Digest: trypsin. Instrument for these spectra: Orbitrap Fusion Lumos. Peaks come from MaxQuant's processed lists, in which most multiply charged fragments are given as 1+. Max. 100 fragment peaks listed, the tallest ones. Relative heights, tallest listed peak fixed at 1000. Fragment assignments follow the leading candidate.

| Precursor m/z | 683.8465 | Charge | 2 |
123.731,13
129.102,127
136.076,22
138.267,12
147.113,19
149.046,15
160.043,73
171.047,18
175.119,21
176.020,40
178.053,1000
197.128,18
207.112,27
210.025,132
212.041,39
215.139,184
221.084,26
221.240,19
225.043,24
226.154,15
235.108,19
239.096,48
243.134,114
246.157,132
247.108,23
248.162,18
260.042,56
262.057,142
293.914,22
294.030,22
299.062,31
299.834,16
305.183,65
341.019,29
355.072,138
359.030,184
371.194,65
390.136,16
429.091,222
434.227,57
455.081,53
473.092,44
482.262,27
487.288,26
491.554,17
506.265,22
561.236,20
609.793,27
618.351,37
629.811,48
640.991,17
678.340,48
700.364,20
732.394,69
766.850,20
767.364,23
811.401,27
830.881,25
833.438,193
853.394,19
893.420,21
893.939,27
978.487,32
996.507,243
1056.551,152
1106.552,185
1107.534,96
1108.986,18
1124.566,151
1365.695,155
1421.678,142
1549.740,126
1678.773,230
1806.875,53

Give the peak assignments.
996.507 → y9
833.438 → y8
1106.552 → y10-H2O
215.139 → a2
1124.566 → y10
129.102 → y1-H2O
243.134 → b2
1107.534 → y10-NH3
732.394 → y7
305.183 → y3
371.194 → b3
434.227 → y4
618.351 → y6
978.487 → y9-H2O
136.076 → Y immonium
147.113 → y1
248.162 → y2

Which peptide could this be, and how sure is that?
{"LEQYTNAIEGTK": "secure"}